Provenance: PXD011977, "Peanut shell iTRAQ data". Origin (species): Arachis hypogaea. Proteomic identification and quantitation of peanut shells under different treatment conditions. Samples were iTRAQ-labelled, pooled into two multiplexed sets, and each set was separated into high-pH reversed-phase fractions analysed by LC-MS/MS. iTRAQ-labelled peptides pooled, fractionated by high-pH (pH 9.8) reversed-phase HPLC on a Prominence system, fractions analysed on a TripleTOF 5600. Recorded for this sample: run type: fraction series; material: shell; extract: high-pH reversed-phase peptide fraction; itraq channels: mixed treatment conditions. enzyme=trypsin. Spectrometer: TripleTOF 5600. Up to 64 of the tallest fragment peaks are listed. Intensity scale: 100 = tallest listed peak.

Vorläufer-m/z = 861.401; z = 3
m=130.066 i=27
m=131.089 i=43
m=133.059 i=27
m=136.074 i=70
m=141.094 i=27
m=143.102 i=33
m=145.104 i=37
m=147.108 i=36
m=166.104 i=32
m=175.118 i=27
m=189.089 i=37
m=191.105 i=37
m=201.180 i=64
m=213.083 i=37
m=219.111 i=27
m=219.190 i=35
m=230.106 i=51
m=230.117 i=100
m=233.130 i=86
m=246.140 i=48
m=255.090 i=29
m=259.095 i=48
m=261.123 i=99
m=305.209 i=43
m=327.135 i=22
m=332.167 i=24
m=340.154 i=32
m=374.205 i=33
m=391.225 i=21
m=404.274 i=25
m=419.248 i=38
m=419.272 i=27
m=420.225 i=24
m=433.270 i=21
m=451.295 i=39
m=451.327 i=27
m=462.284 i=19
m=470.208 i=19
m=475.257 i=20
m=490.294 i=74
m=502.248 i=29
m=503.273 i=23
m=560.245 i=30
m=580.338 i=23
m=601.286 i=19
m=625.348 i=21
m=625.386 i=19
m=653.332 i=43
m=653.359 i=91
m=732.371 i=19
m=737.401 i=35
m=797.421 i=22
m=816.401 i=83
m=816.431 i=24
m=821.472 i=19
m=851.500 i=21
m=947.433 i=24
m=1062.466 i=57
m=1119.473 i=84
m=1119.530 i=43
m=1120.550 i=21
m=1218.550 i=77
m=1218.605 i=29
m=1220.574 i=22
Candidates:
#1 (+304.21)-NAYYMDGVFAAADGTPYLQPN, 65%
Ions assigned: 133.059 -> y1, 230.117 -> y2, 419.248 -> b1, 490.294 -> b2, 653.359 -> b3, 816.431 -> b4, 1062.466 -> b6, 1119.530 -> b7, 475.257 -> TPYL internal, 136.074 -> imm(Y)